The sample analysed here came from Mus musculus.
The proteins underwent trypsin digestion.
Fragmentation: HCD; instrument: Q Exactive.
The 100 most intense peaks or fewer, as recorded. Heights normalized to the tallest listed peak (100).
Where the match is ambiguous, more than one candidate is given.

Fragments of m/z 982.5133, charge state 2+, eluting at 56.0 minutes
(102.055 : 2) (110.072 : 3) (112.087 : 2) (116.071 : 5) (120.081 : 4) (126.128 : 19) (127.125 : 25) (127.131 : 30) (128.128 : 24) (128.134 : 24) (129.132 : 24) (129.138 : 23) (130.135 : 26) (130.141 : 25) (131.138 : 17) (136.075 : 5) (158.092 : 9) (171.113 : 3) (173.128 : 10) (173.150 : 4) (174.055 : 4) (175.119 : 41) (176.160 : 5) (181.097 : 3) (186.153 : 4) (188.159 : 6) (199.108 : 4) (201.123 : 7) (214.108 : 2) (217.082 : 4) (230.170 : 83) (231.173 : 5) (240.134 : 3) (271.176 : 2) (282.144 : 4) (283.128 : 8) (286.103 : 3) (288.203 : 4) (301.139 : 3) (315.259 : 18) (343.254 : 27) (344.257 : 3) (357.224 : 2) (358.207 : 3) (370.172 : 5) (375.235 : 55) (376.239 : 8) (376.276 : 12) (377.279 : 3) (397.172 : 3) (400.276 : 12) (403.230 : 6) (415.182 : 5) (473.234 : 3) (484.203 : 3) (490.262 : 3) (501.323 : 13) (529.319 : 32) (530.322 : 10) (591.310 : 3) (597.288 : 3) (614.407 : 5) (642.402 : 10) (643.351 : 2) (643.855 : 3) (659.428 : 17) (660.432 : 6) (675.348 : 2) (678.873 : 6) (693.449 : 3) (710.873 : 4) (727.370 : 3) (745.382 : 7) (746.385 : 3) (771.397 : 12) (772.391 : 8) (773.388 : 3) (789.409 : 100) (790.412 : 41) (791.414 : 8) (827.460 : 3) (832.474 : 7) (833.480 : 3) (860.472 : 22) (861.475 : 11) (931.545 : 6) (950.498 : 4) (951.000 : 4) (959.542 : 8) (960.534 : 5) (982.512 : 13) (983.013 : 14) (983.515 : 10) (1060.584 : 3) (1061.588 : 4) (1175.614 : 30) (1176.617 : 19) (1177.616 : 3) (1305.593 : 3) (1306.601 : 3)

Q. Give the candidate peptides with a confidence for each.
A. [+229.1629]-LGELW[+31.9898]VTDPTTDSLR
Probability: 0.90

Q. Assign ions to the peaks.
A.
* 175.12 = y1 +R
* 288.20 = y2 +L
* 375.24 = y3 +S
* 490.26 = y4 +D
* 591.31 = y5 +T
* 789.41 = y7 +PT
* 343.25 = b1 +[+229.1629]-L
* 400.28 = b2 +G
* 529.32 = b3 +E
* 642.40 = b4 +L
* 860.47 = b5 +W[+31.9898]
* 959.54 = b6 +V
* 1060.58 = b7 +T
* 1175.61 = b8 +D
* 158.09 = y1-NH3
* 271.18 = y2-NH3
* 357.22 = y3-H2O
* 358.21 = y3-NH3
* 473.23 = y4-NH3
* 771.40 = y7-H2O
* 1305.59 = y11-NH3
* 315.26 = a1
* 501.32 = a3
* 614.41 = a4
* 832.47 = a5
* 931.55 = a6
* 982.51 = parent++
* 171.11 = int. PT-CO
* 173.13 = int. VT-CO
* 181.10 = int. PT-H2O
* 199.11 = int. PT
* 201.12 = int. VT
* 217.08 = int. TD
* 415.18 = int. TDPT
* 102.06 = Imm-E
* 112.09 = Imm-R-NH3
* 230.17 = tag ion
* 126.13 = tag reporter
* 127.13 = tag reporter
* 127.13 = tag reporter
* 128.13 = tag reporter
* 128.13 = tag reporter
* 129.13 = tag reporter
* 129.14 = tag reporter
* 130.14 = tag reporter
* 130.14 = tag reporter
* 131.14 = tag reporter
* 231.17 = tag ion iso1
* 344.26 = b1 iso1
* 376.24 = y3 iso1
* 530.32 = b3 iso1
* 790.41 = y7 iso1
* 791.41 = y7 iso2
* 833.48 = a5 iso1
* 861.48 = b5 iso1
* 983.01 = parent++ iso1
* 983.52 = parent++ iso2
* 1061.59 = b7 iso1
* 1176.62 = b8 iso1
* 1177.62 = b8 iso2
* 1306.60 = y11-NH3 iso1

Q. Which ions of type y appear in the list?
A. y1, y2, y3, y4, y5 and y7.